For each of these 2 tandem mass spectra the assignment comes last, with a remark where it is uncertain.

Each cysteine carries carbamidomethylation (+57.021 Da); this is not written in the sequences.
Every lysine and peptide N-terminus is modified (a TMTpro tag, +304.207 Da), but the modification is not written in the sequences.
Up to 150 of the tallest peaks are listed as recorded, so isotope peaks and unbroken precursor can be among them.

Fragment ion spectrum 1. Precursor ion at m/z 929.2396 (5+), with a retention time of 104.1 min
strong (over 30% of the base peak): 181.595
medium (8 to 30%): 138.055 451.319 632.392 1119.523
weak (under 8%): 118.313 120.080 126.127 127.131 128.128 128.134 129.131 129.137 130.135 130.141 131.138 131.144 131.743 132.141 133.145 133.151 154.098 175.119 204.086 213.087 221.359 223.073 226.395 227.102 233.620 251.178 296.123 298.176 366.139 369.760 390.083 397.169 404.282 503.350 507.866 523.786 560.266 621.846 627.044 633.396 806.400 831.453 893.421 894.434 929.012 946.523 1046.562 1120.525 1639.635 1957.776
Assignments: y1 +R 175.12, y7 806.40, y8 +S 893.42, y10 +PE 1119.52, y10++ 560.27, b1 +V 404.28, b2 +V 503.35, b3 +E 632.39, b7 1046.56, imm(F) 120.08, tag reporter 126.13, tag reporter 127.13, tag reporter 128.13, tag reporter 128.13, tag reporter 129.13, tag reporter 129.14, tag reporter 130.14, tag reporter 130.14, tag reporter 131.14, tag reporter 131.14, tag reporter 132.14, tag reporter 133.15, tag reporter 133.15, b3 13C 633.40, y10 13C 1120.53
Peptide matches: {"VVEPSETLTIVSETPTEVHPEPS[Phospho]PSTMDFPESSTTDVQR picked at isotope +2": 0.20, "VVEPSETLT[Phospho]IVSETPTEVHPEPSPSTMDFPESSTTDVQR picked at isotope +2": 0.10, "VVEPSETLTIVSET[Phospho]PTEVHPEPSPSTMDFPESSTTDVQR picked at isotope +2": 0.10, "VVEPSETLTIVSETPTEVHPEPSPS[Phospho]TMDFPESSTTDVQR picked at isotope +2": 0.05, "other": 0.55}
Neutral mass: 4641.162 Da (M+2 peak)

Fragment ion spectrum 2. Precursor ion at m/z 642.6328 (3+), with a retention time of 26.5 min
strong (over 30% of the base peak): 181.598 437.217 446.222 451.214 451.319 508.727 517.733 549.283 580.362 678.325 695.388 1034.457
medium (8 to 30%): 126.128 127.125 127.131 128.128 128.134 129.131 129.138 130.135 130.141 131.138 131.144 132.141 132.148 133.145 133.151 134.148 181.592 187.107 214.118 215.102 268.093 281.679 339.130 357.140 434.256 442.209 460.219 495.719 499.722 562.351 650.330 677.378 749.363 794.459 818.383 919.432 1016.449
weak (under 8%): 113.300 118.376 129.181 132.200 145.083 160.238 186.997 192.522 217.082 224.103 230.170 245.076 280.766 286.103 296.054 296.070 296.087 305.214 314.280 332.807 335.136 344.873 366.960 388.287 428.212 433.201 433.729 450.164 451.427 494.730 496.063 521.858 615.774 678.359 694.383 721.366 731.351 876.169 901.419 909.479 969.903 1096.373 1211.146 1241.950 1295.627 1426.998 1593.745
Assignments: y1 +K 451.32, y2 +E 580.36, y3 +D 695.39, y4 +V 794.46, y5 +D 909.48, b1 +E 434.26, b2 +D 549.28, b3 +E 678.33, b4 +A 749.36, y2-H2O 562.35, y2-H2O++ 281.68, y3-H2O 677.38, y3-NH3 678.36, b4-H2O 731.35, b5-H3PO4 818.38, b6-H3PO4 919.43, b7-H3PO4 1034.46, a3 650.33, a4 721.37, int. DV-CO 187.11, int. DV 215.10, int. TD 217.08, int. DE 245.08, tag ion 305.21, tag reporter 126.13, tag reporter 127.13, tag reporter 127.13, tag reporter 128.13, tag reporter 128.13, tag reporter 129.13, tag reporter 129.14, tag reporter 130.14, tag reporter 130.14, tag reporter 131.14, tag reporter 131.14, tag reporter 132.14, tag reporter 132.15, tag reporter 133.15, tag reporter 133.15, tag reporter 134.15
Peptide matches: {"EDEAS[Phospho]TDVDEK": 0.80, "EDEAST[Phospho]DVDEK": 0.15}
Neutral mass: 1924.877 Da

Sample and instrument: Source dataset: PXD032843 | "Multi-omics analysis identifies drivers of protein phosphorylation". The sample derives from Mus musculus. Recorded for this sample: strain: Collaborative Cross strains (mixed in multiplex); material: heart; treatment: fasted 6 hours; extract: Fe-NTA phosphopeptide enrichment; multiplexed samples: male and female mice of 58 Collaborative Cross strains plus pooled reference. Peptides were generated by digestion with trypsin. Spectra were acquired by HCD fragmentation.